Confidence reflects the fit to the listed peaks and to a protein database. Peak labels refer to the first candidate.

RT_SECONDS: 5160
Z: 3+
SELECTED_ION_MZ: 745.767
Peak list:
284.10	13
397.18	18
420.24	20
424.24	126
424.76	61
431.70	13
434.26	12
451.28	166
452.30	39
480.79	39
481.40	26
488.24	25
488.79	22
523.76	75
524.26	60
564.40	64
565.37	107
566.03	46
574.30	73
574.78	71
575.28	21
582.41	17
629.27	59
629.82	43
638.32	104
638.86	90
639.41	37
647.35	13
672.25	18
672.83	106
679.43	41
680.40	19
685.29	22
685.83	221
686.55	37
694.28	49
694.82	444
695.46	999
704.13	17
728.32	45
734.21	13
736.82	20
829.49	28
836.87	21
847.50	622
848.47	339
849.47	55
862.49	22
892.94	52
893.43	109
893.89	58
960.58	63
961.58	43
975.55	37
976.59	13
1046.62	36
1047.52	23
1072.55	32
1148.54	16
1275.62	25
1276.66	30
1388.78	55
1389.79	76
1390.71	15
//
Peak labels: y1 (451.28); y2 (564.40); y3 (679.43); y5 (847.50); y5 2+ (424.24); y6 (960.58); y6 2+ (480.79); b1 (434.26); b3 (694.28); b5 (862.49); b6 (975.55); b7 (1046.62); b7 2+ (523.76); b8 2+ (574.30); b9 (1275.62); b9 2+ (638.32); b10 (1388.78); b10 2+ (694.82); b14 2+ (893.43); y5-H2O (829.49); b8-H2O 2+ (565.37); b10-H2O 2+ (685.83); y1 iso1 (452.30); y3 iso1 (680.40); y5 iso1 (848.47); y6 iso1 (961.58); b6 iso1 (976.59); b7 iso1 (1047.52)
Proposed peptide: (tmtpro)-EPYPALATQLPADLK(tmtpro) - near certain, 99%
Modified residues: a TMTpro tag on the N-terminus and a TMTpro tag on K15
Elemental formula: C91[13C]14H169N19[15N]4O29
Calculated monoisotopic mass: 2234.2808 Da
Backbone bonds with an ion: 11 of 14
Organism: Streptomyces formicae
Neutral mass: 2234.279 Da
Stretches of unproven order: P2-Y3, P4-A5, P11-A12

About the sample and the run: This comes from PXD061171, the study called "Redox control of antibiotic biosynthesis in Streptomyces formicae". Species sampled: Streptomyces formicae. Peptides were produced with trypsin as the protease. Instrument and fragmentation method: Orbitrap Eclipse, CID. The fragment scans are low resolution (about ±0.5 m/z).